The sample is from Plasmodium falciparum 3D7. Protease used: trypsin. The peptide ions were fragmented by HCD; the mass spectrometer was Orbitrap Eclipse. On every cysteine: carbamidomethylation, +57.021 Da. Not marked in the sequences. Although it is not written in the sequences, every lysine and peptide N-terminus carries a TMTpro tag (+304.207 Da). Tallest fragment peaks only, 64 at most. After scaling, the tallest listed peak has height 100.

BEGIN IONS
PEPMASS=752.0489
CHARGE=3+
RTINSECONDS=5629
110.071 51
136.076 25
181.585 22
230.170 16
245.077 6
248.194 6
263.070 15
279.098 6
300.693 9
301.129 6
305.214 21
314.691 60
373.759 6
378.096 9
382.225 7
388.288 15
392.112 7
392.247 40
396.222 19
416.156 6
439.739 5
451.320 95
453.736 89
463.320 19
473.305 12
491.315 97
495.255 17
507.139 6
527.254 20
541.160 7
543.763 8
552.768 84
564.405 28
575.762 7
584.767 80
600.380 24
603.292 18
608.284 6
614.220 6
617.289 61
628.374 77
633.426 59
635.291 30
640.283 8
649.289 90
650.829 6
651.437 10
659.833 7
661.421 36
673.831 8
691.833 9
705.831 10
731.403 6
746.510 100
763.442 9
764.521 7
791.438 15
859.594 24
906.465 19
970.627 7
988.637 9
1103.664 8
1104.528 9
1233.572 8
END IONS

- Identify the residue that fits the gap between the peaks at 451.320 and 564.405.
  gap=113.085; residue=leucine or isoleucine (L/I); residue mass=113.084

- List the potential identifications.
  SVHYDM[Oxidation]DEILS[Phospho]LK
Match confidence: 99%

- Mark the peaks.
  451.320: y1+
564.405: y2+
731.403: y3+
392.247: b1+
491.315: b2+
628.374: b3+
314.691: b3++
791.438: b4+
396.222: b4++
906.465: b5+
453.736: b5++
527.254: b6++
584.767: b7++
649.289: b8++
705.831: b9++
633.426: y3-H3PO4+
746.510: y4-H3PO4+
373.759: y4-H3PO4++
859.594: y5-H3PO4+
988.637: y6-H3PO4+
1103.664: y7-H3PO4+
473.305: b2-H2O+
1104.528: b7-CH4SO+
575.762: b7-H2O++
1233.572: b8-CH4SO+
640.283: b8-H2O++
463.320: a2+
600.380: a3+
763.442: a4+
245.077: internal-DE
263.070: internal-DM[Oxidation]
279.098: internal-YD
301.129: internal-HY
378.096: internal-DM[Oxidation]D
392.112: internal-M[Oxidation]DE
416.156: internal-HYD
507.139: internal-DM[Oxidation]DE
541.160: internal-YDM[Oxidation]D
110.071: H immonium
136.076: Y immonium
305.214: whole tag

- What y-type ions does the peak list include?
  y1, y2 and y3.

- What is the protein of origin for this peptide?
  Metacaspase-2 (MCA2, Q8IL84), residues 1302 to 1314.